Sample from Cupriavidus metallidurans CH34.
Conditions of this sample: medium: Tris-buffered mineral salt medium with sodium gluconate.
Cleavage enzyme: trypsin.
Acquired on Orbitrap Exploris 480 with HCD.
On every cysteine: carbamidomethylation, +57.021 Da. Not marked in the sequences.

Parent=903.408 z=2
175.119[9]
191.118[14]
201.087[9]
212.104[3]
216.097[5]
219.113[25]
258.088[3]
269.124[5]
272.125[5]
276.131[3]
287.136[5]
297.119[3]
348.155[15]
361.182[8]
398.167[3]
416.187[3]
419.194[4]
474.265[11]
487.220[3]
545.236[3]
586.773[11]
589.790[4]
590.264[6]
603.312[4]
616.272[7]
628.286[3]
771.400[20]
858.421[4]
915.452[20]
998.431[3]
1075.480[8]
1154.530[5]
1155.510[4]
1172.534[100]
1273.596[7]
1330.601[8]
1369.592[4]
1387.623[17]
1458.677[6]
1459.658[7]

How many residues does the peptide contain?
Number of residues: 18.

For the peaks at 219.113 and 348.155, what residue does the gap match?
The gap is 129.042, which matches glutamate (E), residue mass 129.043.

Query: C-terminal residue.
Arginine [R].

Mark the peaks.
  175.119 y1 +R
  361.182 y3 +GE
  474.265 y4 +L
  603.312 y5 +E
  771.400 y7 +PA
  858.421 y8 +S
  915.452 y9 +G
  1075.480 y10 +C
  1172.534 y11 +P
  586.773 y11++
  1273.596 y12 +T
  1330.601 y13 +G
  1387.623 y14 +G
  1458.677 y15 +A
  219.113 b2 +FA
  348.155 b3 +E
  419.194 b4 +A
  287.136 y2-NH3
  1154.530 y11-H2O
  1155.510 y11-NH3
  628.286 y12-H2O++
  616.272 b7-H2O
  191.118 a2
  201.087 AE internal
  216.097 GGT internal
  258.088 PC internal
  272.125 AEA internal

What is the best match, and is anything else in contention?
FAEAGGTPCGSPAELGER [confident]

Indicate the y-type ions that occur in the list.
y1, y3, y4, y5, y7, y8, y9, y10, y11, y12, y13, y14 and y15.

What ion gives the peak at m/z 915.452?
That peak, m/z 915.452, is y9: the last 9 residues (GSPAELGER), charge 1+.

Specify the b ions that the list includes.
b2, b3 and b4.

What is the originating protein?
L-threonate dehydrogenase (ygbJ, Q1LMB2), residues 41 to 58.